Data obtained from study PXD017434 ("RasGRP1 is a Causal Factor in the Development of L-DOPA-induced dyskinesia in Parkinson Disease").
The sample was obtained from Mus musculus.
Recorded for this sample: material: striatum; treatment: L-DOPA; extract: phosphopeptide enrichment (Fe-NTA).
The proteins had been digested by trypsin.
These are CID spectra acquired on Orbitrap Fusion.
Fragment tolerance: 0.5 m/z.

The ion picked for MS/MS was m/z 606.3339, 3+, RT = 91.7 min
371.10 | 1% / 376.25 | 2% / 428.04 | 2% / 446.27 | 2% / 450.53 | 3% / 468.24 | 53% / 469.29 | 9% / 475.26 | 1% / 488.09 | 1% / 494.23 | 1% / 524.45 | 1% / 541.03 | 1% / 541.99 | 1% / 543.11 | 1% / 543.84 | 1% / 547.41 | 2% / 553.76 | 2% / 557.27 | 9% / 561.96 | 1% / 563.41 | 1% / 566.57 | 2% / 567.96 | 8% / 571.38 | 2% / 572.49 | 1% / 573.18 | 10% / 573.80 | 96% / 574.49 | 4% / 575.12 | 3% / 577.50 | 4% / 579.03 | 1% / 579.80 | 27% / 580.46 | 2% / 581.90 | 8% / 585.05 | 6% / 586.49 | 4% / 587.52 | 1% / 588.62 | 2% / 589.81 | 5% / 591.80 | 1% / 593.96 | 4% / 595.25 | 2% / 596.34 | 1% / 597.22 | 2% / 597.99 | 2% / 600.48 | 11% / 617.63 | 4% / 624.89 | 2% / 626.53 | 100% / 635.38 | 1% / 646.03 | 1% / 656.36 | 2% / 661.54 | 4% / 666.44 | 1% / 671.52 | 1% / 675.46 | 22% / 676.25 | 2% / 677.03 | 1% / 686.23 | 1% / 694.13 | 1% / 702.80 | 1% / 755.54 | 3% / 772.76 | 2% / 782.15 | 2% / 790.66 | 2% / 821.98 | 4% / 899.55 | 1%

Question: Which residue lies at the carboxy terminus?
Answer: That is arginine (R).

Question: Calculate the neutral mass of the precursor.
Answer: 1815.980 Da, obtained as 3 × (m/z − 1.00728).

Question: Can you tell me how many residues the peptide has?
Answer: It contains 14 residues.

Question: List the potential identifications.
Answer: [TMT6plex]-SEPLVSGIRT[Phospho]PPVR
Conf.: 0.98

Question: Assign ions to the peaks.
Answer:
- y4, 468.24
- y4+i, 469.29
- prec-H3PO4(3+), 573.80
- b9(2+), 585.05
- prec-H2O(3+), 600.48
- b10-H3PO4(2+), 626.53
- b4, 656.36
- b10(2+), 675.46
- b5, 755.54
- b13(2+), 821.98